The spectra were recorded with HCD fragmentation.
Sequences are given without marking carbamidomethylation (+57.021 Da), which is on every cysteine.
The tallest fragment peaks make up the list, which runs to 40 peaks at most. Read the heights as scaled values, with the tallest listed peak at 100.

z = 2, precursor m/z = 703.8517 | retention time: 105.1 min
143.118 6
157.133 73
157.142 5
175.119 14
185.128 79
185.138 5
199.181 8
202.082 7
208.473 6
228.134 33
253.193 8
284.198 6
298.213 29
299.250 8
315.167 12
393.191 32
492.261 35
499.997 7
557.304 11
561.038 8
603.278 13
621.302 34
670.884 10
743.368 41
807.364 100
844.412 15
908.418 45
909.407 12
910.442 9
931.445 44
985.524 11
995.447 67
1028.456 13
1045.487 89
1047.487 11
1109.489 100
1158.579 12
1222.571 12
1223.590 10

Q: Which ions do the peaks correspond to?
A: {"157.133": "a2", "175.119": "y1", "185.128": "b2", "202.082": "internal NS", "228.134": "internal IN", "298.213": "b3", "315.167": "internal INS", "393.191": "y3", "492.261": "y4", "557.304": "y5-CH4SO", "603.278": "y11-NH3 2+", "621.302": "y5", "743.368": "y7-CH4SO", "807.364": "y7", "844.412": "y8-CH4SO", "908.418": "y8", "931.445": "y9-CH4SO", "995.447": "y9", "1045.487": "y10-CH4SO", "1109.489": "y10", "1158.579": "y11-CH4SO", "1222.571": "y11"}

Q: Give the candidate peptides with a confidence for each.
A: ALINSTGEEVAM[Oxidation]R (99%)

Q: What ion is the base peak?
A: The peak at m/z 807.364 is y7: the last 7 residues (GEEVAMR), charge 1+.

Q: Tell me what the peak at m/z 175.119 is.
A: Assignment for m/z 175.119: y1, i.e. the last residue (R), charge 1+.

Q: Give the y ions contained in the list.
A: y1, y3, y4, y5, y7, y8, y9, y10 and y11.

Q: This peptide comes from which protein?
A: Prelamin-A/C (LMNA, P02545), residues 529 to 541.